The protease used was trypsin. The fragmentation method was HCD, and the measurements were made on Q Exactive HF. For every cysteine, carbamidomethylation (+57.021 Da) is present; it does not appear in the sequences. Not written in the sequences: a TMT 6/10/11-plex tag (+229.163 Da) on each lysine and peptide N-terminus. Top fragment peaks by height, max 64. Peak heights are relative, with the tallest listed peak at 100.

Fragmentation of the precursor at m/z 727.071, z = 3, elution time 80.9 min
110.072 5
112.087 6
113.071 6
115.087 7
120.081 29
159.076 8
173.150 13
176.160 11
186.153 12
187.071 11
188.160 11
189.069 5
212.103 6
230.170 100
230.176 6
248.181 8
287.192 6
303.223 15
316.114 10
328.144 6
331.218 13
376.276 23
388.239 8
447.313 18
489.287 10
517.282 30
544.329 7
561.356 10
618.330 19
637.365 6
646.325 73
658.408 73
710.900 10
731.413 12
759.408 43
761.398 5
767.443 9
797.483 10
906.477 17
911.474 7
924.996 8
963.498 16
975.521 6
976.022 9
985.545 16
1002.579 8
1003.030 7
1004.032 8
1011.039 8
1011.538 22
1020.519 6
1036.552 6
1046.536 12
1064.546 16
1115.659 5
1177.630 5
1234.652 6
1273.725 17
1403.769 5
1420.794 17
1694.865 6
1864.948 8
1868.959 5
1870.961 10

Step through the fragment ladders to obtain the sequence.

The precursor at m/z 727.071 with charge 3+ has a neutral mass of 2178.191 Da.

Stepping through the y ions from the C-terminus, beginning from water plus a proton (19.018):
y1 376.276: +357.258 = K(+229.16)
y2 447.313: +71.037 = A
y3 561.356: +114.043 = N
y4 658.408: +97.052 = P
y? 1002.579: +344.171 = a gap, left open
y? 1115.659: +113.080 = L/I
y? 1273.725: +158.066 = a gap that may be A + S, or G + T (this step gives no order)
y? 1420.794: +147.069 = F
Delta mass, final y ion to intact peptide (MH+): 758.40 = a gap, left open

b ions: N-terminus first, starting mass one proton (1.007):
b1 331.218: +330.211 = T with the terminal +229.16
b2 388.239: +57.021 = G
b3 517.282: +129.043 = E
b4 646.325: +129.043 = E
b5 759.408: +113.083 = L/I
b6 906.477: +147.069 = F
b7 963.498: +57.021 = G
b8 1064.546: +101.048 = T
b9 1177.630: +113.084 = L/I
b10 1234.652: +57.022 = G

Between the cleavages of b 1234.652 and y 658.408, by the precursor mass: 287.15 = a gap that may be M + R, or T + W (this step gives no order)

That gives TGEELFGTLG[287.15 Da]PNAK; these steps do not settle the rest. Leu and Ile weigh the same, so both are written L.

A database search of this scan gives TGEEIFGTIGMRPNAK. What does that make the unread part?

287.15 = MR (calculated 287.142)
Total: 2178.187 Da calculated, 2178.191 Da from the precursor.

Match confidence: 0.99
Fragment assignments: 112.087 (immonium R-NH3); 120.081 (immonium F); 159.076 (int GT); 187.071 (int GE); 189.069 (int GM); 212.103 (int PN); 230.170 (whole tag); 303.223 (a1); 316.114 (int GEE); 331.218 (b1); 376.276 (y1); 388.239 (b2); 447.313 (y2); 489.287 (a3); 517.282 (b3); 544.329 (y3-NH3); 561.356 (y3); 618.330 (a4); 637.365 (y10(2+)); 646.325 (b4); 658.408 (y4); 710.900 (y11(2+)); 731.413 (a5); 759.408 (b5); 761.398 (b12(2+)); 767.443 (y12(2+)); 797.483 (y5-NH3); 906.477 (b6); 924.996 (y15(2+)); 963.498 (b7); 985.545 (y7-NH3); 1002.579 (y7); 1036.552 (a8); 1046.536 (b8-H2O); 1064.546 (b8); 1115.659 (y8); 1177.630 (b9); 1234.652 (b10); 1273.725 (y10); 1403.769 (y11-NH3); 1420.794 (y11)